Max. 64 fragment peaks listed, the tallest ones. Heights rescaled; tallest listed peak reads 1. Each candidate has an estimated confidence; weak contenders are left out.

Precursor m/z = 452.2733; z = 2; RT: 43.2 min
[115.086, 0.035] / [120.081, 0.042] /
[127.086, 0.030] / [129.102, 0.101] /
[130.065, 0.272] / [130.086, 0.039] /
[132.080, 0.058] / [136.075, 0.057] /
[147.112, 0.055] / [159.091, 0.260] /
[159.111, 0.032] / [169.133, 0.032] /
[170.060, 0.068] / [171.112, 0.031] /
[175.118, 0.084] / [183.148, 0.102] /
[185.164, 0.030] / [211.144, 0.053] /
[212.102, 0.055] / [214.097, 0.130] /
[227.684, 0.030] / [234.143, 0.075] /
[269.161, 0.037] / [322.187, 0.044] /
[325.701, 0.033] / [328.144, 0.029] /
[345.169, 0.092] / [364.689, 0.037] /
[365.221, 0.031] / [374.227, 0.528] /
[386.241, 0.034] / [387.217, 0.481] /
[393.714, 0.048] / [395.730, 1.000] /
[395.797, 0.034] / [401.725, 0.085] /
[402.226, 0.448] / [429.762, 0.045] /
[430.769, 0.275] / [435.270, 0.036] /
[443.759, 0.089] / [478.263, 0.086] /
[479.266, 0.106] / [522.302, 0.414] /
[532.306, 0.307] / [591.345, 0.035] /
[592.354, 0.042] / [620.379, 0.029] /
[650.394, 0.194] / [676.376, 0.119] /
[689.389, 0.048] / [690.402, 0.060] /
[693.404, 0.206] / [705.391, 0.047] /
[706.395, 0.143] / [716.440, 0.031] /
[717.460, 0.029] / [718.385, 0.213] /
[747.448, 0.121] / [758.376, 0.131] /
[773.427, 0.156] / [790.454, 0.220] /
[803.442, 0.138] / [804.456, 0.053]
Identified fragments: 175.118 -> y1 +R; 322.187 -> y2 +F; 435.270 -> y3 +L; 522.302 -> y4 +S; 693.404 -> y5 +K[Carbamyl]; 790.454 -> y6 +P; 395.730 -> y6++; 211.144 -> b2 +LP; 365.221 -> b6++; 676.376 -> y5-NH3; 773.427 -> y6-NH3; 387.217 -> y6-NH3++; 183.148 -> a2; 443.759 -> precursor-NH3++; 120.081 -> F immonium
Suggested sequence: LPK[Carbamyl]SLFR [fairly confident, 90%]
Elemental formula: C42H70N12O10
Error: -1.9 ppm
Explained intensity: 38%
Bond coverage: 6 of 6
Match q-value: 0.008
Source protein: Adhesion G protein-coupled receptor G3 (ADGRG3, Q86Y34)
Protein positions: 133-139
Measured neutral mass: 902.532 Da
Stretches of unproven order: none

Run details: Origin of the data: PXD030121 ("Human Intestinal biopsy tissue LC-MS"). Taxon: Homo sapiens. Conditions of this sample: material: colon biopsy tissue; clinical group: severe ulcerative colitis; treatment: none (no infliximab history). The enzyme used for digestion was trypsin. Measured on Orbitrap Exploris 480 (HCD).